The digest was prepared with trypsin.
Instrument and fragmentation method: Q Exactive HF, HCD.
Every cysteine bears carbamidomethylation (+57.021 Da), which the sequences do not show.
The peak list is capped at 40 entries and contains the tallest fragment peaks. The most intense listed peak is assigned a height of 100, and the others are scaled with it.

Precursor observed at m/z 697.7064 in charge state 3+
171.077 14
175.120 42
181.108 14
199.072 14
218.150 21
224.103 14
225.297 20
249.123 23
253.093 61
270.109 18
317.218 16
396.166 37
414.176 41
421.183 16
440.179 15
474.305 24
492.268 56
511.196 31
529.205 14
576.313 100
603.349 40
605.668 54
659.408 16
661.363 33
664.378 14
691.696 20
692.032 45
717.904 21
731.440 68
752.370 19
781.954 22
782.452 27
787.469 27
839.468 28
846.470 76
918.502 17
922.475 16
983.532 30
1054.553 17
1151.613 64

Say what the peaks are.
175.120 -> y1 | 474.305 -> y4 | 603.349 -> y5 | 731.440 -> y6 | 846.470 -> y7 | 983.532 -> y8 | 492.268 -> y8(2+) | 1054.553 -> y9 | 1151.613 -> y10 | 576.313 -> y10(2+) | 661.363 -> y12(2+) | 717.904 -> y13(2+) | 781.954 -> y14(2+) | 839.468 -> y15(2+) | 605.668 -> y16(3+) | 414.176 -> b3 | 529.205 -> b4 | 396.166 -> b3-H2O | 511.196 -> b4-H2O | 752.370 -> b6-H2O | 922.475 -> b8-H2O | 249.123 -> a2 | 691.696 -> precursor-H2O(3+) | 692.032 -> precursor-NH3(3+) | 253.093 -> internal-HD | 421.183 -> internal-PAHD | 782.452 -> y14(2+)+i

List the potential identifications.
- EFHDKLGLPAHDKEVTVR (firm, 99%)
Likely also present: ESASTMQTQLVAK (2+), giving 218.150 -> y2 | 317.218 -> y3 | 659.408 -> y6 | 787.469 -> y7 | 918.502 -> y8